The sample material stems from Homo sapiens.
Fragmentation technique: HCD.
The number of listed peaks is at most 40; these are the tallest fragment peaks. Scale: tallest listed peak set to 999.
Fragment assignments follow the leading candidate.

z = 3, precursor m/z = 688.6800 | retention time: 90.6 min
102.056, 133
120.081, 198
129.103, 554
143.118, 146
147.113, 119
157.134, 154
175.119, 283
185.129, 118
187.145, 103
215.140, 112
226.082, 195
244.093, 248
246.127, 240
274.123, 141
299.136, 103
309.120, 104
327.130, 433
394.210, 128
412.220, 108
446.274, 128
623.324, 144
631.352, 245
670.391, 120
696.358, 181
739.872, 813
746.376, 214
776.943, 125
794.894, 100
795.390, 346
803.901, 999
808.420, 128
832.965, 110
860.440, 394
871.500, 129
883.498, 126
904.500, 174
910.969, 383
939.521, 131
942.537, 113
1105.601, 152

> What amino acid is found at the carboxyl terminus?
R = arginine.

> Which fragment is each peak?
| m/z | ion |
|---|---|
| 102.056 | a1 |
| 120.081 | Imm-F |
| 157.134 | int LA-CO |
| 175.119 | y1 |
| 185.129 | int LA |
| 187.145 | int TL-CO |
| 215.140 | int TL |
| 226.082 | b2-H2O |
| 244.093 | b2 |
| 327.130 | b3-H2O |
| 446.274 | y4 |
| 631.352 | y6 |
| 696.358 | y12^2 |
| 739.872 | y13^2 |
| 746.376 | y7 |
| 794.894 | y14-H2O^2 |
| 795.390 | y14-NH3^2 |
| 803.901 | y14^2 |
| 860.440 | y15^2 |
| 910.969 | y16^2 |

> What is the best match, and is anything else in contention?
ENTLQSFRQDVDNASLAR (highly likely, 90%)

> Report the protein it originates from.
Vimentin (VIM, P08670), residues 200 to 217.

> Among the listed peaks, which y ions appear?
y1, y4, y6, y7, y12, y13, y14, y15 and y16.

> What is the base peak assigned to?
m/z 803.901 = y14^2; the last 14 residues (QSFRQDVDNASLAR), charge 2+.

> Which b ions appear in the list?
b2.